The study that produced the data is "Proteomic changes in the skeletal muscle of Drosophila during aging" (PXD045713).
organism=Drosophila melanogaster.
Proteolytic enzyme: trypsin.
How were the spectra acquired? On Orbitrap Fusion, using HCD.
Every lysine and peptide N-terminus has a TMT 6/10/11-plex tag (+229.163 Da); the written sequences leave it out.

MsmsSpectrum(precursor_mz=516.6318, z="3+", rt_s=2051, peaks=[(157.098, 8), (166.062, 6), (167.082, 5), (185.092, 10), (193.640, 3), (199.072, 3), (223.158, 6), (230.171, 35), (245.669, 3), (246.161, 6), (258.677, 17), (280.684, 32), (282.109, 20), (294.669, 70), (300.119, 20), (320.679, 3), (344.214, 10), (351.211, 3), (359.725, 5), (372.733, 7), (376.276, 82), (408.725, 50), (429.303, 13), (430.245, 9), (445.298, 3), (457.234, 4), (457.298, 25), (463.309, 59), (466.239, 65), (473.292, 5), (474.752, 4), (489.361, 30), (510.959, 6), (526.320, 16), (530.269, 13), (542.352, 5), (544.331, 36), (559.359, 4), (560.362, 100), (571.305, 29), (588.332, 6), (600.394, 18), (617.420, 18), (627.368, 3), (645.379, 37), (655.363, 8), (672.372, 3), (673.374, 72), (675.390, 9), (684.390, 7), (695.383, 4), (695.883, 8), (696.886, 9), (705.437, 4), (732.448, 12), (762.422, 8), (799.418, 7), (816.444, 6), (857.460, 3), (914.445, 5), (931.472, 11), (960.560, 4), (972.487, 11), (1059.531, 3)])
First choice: RSDLDDQLK
Estimated confidence: confident
Close rivals: -
PTMs: only the fixed ones
Molecular formula: C60[13C]8H116N16[15N]2O22
Monoisotopic mass: 1546.8721 Da
Error: +1.0 ppm
Explained intensity: 44%
Bond coverage: 7 of 8
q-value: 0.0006
Neutral mass: 1546.874 Da
Residues the ladder does not order: S2-D3
Ion assignments: 376.28 is y_1, 489.36 is y_2, 617.42 is y_3, 732.45 is y_4, 960.56 is y_6, 193.64 is b_1²⁺, 588.33 is b_3, 294.67 is b_3²⁺, 351.21 is b_4²⁺, 816.44 is b_5, 408.73 is b_5²⁺, 931.47 is b_6, 466.24 is b_6²⁺, 1059.53 is b_7, 530.27 is b_7²⁺, 600.39 is y_3-NH3, 571.31 is b_3-NH3, 684.39 is b_4-NH3, 799.42 is b_5-NH3, 914.45 is b_6-NH3, 457.23 is b_6-H2O²⁺, 510.96 is prec-NH3³⁺, 230.17 is tag ion